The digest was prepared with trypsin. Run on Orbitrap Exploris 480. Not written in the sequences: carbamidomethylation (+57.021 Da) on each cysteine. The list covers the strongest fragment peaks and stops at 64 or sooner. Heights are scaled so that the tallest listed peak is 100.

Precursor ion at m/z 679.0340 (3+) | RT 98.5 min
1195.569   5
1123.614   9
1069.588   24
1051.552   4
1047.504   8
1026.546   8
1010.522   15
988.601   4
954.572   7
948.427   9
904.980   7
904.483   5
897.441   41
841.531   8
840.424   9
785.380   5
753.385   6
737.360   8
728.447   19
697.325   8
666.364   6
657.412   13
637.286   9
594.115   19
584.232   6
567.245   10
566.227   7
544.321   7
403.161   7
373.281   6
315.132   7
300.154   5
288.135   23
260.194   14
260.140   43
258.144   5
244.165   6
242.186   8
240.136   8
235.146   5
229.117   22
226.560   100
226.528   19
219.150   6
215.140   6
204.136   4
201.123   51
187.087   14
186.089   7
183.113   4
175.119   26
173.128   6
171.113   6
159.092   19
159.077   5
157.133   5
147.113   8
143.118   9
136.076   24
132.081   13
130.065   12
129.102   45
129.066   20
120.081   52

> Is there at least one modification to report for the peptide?
None.

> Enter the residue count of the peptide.
The peptide is 18 residues long.

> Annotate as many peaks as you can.
120.081 [F immonium], 136.076 [Y immonium], 175.119 [y1], 240.136 [b2-18], 258.144 [b2], 544.321 [y5], 637.286 [b5], 657.412 [y6], 728.447 [y7], 841.531 [y8], 948.427 [b8], 988.601 [y9], 1047.504 [b9]

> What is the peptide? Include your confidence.
  KEYTDPVDVFLALNALAR (99%)